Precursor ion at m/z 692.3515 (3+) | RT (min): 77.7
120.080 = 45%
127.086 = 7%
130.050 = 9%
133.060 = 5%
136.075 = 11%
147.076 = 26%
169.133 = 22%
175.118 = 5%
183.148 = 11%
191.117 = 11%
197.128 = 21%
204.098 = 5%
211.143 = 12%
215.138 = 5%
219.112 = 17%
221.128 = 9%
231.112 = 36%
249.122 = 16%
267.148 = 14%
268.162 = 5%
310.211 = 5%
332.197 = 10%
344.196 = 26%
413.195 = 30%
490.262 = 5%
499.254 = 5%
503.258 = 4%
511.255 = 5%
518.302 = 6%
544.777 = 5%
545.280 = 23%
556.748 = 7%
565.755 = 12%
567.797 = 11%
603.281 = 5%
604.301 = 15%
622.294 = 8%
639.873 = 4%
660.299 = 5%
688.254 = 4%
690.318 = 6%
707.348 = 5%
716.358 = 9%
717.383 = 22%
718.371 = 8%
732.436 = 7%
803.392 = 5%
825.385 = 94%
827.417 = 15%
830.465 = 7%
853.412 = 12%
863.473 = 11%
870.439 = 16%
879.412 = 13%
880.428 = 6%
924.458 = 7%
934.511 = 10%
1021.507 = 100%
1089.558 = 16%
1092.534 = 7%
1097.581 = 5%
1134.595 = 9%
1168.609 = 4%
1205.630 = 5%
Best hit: AFLASPEYVNLPINGNGK[Carbamyl]Q 0.85; or something else 0.15
Modifications: carbamylation on K18
Chemical formula: C93H143N25O29
Monoisotopic mass: 2074.0484 Da
Bond coverage: 10 of 18
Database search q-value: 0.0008
Protein match: Glutathione S-transferase P (GSTP1, P09211)
Taxon: Homo sapiens
Observed mass: 2074.033 Da
Residues the ladder does not order: A1-F2, A4-S5, P6-E7, P12-I13, N14-K18
Peak annotations:
120.080	imm(F)
147.076	y1
219.112	b2
870.439	y8
879.412	b8
853.412	y8-NH3
136.075	imm(Y)
191.117	a2
332.197	b3
130.050	y1-NH3
716.358	b7
1092.534	b10
1097.581	y10
490.262	b5
660.299	y6
1205.630	b11

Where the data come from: Species of origin: Homo sapiens. The sample: material: colon biopsy tissue; clinical group: severe ulcerative colitis; treatment: none (no infliximab history). Enzymatic digestion was performed using trypsin. The instrument was Orbitrap Exploris 480, and the fragmentation method was HCD.